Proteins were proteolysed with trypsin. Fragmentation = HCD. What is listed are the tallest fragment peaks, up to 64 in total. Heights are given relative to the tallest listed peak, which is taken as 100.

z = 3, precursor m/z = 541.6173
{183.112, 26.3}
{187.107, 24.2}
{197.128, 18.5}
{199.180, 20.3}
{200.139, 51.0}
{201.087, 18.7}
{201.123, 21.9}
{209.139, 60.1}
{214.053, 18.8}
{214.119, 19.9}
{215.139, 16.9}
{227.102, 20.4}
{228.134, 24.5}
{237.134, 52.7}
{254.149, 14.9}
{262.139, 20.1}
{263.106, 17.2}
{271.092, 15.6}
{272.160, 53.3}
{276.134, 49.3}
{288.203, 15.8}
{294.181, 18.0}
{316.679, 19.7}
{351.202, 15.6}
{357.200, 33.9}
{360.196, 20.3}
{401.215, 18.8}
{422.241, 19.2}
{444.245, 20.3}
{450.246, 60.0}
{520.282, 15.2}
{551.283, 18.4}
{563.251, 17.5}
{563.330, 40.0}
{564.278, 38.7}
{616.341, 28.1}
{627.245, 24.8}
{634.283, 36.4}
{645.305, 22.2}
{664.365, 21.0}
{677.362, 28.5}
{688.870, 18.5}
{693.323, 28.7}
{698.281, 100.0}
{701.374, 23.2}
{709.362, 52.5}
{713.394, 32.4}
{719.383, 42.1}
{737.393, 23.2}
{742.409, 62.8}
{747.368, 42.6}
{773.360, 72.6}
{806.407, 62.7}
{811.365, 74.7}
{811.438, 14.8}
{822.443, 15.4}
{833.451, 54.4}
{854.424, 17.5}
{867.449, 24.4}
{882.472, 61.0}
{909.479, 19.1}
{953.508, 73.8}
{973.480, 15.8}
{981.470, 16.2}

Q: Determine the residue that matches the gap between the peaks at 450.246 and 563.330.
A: It works out to 113.084, which fits leucine or isoleucine (L/I) (residue mass 113.084).

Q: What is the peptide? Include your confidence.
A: HVVNLSSIGAHM[Oxidation]VDK
Reliability: confident, 99%

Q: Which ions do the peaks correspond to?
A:
* 209.139 = a2
* 237.134 = b2
* 262.139 = y2
* 316.679 = b6-H2O²⁺
* 360.196 = b7-H2O²⁺
* 444.245 = y4-CH4SO
* 450.246 = b4
* 520.282 = precursor-CH4SO³⁺
* 563.330 = b5
* 645.305 = y5
* 709.362 = y7-CH4SO
* 719.383 = b7-H2O
* 737.393 = b7
* 773.360 = y7
* 822.443 = y8-CH4SO
* 833.451 = b8-NH3
* 909.479 = y9-CH4SO
* 973.480 = y9
Probably co-isolated: KAAFLEAGFK (2+), giving b2 200.139, y2 294.181, y3 351.202, y4 422.241, y5 551.283, y6 664.365, y7 811.438, y8 882.472, y9 953.508